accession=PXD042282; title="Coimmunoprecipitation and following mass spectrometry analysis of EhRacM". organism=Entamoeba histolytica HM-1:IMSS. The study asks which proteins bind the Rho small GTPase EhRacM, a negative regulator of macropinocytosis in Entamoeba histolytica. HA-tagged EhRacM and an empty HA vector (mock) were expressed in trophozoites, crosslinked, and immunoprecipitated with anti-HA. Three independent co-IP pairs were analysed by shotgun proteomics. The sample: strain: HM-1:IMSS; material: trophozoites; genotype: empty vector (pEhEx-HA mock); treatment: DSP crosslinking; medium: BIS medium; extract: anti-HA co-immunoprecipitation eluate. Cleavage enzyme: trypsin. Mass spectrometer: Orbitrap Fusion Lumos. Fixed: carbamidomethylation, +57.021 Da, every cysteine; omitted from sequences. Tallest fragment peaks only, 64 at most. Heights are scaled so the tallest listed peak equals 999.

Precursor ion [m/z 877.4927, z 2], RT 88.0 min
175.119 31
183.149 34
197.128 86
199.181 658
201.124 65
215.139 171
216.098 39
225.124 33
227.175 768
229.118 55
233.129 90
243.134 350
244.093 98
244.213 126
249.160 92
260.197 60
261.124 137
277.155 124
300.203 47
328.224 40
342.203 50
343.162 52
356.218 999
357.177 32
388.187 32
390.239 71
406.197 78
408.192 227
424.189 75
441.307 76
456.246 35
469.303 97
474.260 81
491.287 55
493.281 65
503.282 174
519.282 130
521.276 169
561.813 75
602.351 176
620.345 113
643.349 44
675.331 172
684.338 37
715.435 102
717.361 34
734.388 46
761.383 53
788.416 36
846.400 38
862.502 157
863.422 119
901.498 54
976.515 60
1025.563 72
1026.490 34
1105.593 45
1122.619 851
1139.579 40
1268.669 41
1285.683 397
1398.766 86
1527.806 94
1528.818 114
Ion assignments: 260.197 y2 +IK; 503.282 y4 +NE; 602.351 y5 +V; 715.435 y6 +I; 862.502 y7 +F; 1025.563 y8 +Y; 1122.619 y9 +P; 561.813 y9^2+; 1285.683 y10 +Y; 643.349 y10^2+; 1398.766 y11 +I; 1527.806 y12 +E; 227.175 b2 +IL; 356.218 b3 +E; 469.303 b4 +I; 1105.593 y9-NH3; 199.181 a2; 328.224 a3; 441.307 a4; 215.139 int LE-CO; 216.098 int NE-CO; 225.124 int LE-H2O; 233.129 int YP-CO; 243.134 int LE; 244.093 int NE; 249.160 int IY-CO; 261.124 int YP; 277.155 int IY; 343.162 int VNE; 357.177 int NEI; 388.187 int EIY-H2O; 406.197 int EIY; 408.192 int PYF; 424.189 int YPY; 456.246 int IVNE; 519.282 int LEIY; 521.276 int PYFI; 620.345 int PYFIV; 734.388 int PYFIVN; 1528.818 y12 isotope
Possible peptides:
1. ILEIYPYFIVNEIK (0.99)
Modifications: none; Molecular formula: C87H132N16O22; Calculated monoisotopic mass: 1752.9702 Da; Organism: Entamoeba histolytica